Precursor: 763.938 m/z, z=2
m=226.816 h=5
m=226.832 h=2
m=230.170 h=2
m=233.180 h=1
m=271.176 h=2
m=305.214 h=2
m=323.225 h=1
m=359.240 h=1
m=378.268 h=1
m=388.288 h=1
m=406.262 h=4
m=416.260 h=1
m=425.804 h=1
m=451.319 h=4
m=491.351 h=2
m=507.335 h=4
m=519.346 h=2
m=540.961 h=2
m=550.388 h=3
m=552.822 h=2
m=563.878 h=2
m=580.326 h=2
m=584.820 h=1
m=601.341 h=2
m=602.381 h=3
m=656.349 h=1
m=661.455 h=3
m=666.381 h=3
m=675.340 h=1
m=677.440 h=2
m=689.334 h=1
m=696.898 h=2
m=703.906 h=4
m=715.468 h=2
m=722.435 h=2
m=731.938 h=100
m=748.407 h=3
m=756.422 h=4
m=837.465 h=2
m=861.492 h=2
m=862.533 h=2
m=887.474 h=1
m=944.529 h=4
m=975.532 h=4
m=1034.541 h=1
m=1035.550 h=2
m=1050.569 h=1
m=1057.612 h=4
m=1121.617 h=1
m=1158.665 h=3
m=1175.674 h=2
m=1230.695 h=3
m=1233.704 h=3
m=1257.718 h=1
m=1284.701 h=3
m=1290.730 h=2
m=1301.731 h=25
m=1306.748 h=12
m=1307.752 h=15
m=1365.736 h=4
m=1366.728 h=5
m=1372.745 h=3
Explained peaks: 359.240: y3 +ALR; 416.260: y4 +G; 601.341: y6 +GQ; 748.407: y7 +F; 861.492: y8 +I; 1121.617: y10 +LM[Oxidation]; 406.262: b1 +[TMTpro]-T; 519.346: b2 +L; 666.381: b3 +M[Oxidation]; 271.176: y2-NH3; 944.529: y9-CH4SO; 1057.612: y10-CH4SO; 602.381: b3-CH4SO; 715.468: b4-CH4SO; 862.533: b5-CH4SO; 1175.674: b9-CH4SO; 378.268: a1; 491.351: a2; 731.938: parent-CH4SO++; 305.214: whole tag
Sequence: [TMTpro]-TLM[Oxidation]IFGQGALR 0.90
PTMs: a TMTpro tag on the N-terminus and oxidation on M3
Chemical formula: C62[13C]7H116N16[15N]2O18S
Calculated mass: 1525.8611 Da
Explained intensity: 50%
Species: Bdellovibrio bacteriovorus

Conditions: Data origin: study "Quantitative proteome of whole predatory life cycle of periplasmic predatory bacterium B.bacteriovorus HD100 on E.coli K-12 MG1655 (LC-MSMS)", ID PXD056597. The sample is from Bdellovibrio bacteriovorus HD100. The proteins were cleaved with trypsin. Measured on Orbitrap Fusion Lumos.